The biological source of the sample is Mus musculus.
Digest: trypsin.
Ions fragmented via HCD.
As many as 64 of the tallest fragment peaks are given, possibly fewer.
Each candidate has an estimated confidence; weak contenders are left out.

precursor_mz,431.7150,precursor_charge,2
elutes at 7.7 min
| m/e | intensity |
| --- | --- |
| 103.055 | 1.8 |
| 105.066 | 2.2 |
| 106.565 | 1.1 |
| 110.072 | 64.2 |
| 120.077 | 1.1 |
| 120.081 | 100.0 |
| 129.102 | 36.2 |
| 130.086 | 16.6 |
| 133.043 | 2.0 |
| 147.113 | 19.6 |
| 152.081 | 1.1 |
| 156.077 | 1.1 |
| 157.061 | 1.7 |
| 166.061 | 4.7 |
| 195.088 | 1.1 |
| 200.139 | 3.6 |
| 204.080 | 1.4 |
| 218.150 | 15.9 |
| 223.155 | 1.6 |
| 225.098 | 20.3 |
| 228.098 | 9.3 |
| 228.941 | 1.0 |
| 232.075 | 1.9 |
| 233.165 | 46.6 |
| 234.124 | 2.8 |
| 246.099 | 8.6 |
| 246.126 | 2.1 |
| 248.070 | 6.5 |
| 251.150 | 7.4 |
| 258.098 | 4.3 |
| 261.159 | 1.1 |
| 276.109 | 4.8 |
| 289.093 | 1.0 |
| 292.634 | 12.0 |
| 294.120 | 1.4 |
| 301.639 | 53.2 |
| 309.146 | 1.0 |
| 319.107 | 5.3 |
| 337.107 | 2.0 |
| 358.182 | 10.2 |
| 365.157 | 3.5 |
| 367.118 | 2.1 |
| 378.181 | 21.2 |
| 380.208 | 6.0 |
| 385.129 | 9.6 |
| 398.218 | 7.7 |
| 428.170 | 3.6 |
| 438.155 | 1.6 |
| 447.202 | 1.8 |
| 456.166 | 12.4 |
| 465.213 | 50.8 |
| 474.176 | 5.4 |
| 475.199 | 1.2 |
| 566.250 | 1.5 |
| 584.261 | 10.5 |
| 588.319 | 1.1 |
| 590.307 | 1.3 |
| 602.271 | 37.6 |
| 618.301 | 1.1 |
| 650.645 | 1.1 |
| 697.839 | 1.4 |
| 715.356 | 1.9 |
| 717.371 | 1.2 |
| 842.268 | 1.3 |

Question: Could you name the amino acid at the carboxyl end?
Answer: K, lysine.

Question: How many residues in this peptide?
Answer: A total of 7 residues.

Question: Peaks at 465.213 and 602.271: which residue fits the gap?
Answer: The peaks are 137.058 apart, matching histidine (H) with residue mass 137.059.

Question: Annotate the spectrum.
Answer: 147.113: y1 +K, 218.150: y2 +A, 378.181: y3 +C[+57.0215], 465.213: y4 +S, 602.271: y5 +H, 301.639: y5++, 715.356: y6 +I, 358.182: y6++, 261.159: b2 +FI, 398.218: b3 +H, 129.102: y1-H2O, 130.086: y1-NH3, 200.139: y2-H2O, 447.202: y4-H2O, 584.261: y5-H2O, 292.634: y5-H2O++, 380.208: b3-H2O, 234.124: b4-H2O++, 233.165: a2, 204.080: internal C[+57.0215]A-CO, 223.155: internal IH-CO, 225.098: internal HS, 232.075: internal C[+57.0215]A, 248.070: internal SC[+57.0215], 251.150: internal IH, 319.107: internal SC[+57.0215]A, 367.118: internal HSC[+57.0215]-H2O, 385.129: internal HSC[+57.0215], 456.166: internal HSC[+57.0215]A, 110.072: imm. H, 120.081: imm. F, 133.043: imm. C(cam)

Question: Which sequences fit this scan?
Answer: FIHSC[+57.0215]AK
Reliability: secure, 99%

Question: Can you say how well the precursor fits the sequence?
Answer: The calculated m/z is 431.7156, so the error is -1.5 ppm.

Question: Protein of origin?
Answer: Glucosamine 6-phosphate N-acetyltransferase (Gnpnat1, Q9JK38), residues 109 to 115.

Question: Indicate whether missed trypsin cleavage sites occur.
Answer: No missed sites.

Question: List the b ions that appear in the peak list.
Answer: b2 and b3.